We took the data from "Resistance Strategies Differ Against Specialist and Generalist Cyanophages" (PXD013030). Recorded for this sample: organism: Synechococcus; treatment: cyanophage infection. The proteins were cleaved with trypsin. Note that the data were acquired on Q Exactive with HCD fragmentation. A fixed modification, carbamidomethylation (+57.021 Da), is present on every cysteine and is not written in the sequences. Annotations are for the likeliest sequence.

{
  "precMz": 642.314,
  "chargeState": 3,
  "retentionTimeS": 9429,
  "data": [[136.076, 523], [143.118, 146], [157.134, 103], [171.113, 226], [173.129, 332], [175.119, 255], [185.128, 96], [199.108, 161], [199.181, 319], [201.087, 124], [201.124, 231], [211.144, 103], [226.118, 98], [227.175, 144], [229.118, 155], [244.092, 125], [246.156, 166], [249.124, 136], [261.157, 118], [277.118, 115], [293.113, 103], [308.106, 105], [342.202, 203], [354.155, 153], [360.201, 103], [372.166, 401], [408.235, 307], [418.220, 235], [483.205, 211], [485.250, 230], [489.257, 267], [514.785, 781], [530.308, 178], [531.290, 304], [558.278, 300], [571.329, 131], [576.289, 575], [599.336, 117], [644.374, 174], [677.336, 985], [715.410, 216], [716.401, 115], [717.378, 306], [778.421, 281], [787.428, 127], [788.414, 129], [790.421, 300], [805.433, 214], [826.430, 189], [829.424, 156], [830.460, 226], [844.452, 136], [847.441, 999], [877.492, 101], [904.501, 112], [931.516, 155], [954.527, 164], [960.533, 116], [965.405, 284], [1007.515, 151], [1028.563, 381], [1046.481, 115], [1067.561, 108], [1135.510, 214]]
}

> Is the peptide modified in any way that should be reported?
Modifications to report: none.

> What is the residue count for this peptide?
The peptide is 17 residues long.

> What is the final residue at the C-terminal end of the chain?
Residue: arginine (R).

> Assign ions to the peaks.
y8 (847.44), y6 (677.34), y5 (576.29), y7 (790.42), y5-H2O (558.28), b8 (965.41), y4 (489.26), y1 (175.12), y3 (418.22), b10 (1135.51), b8^2 (483.21), y8-H2O (829.42), y9 (960.53), b2 (308.11)

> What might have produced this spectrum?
{"FCKEEAEALGLTSAGWR": "very high, 99%"}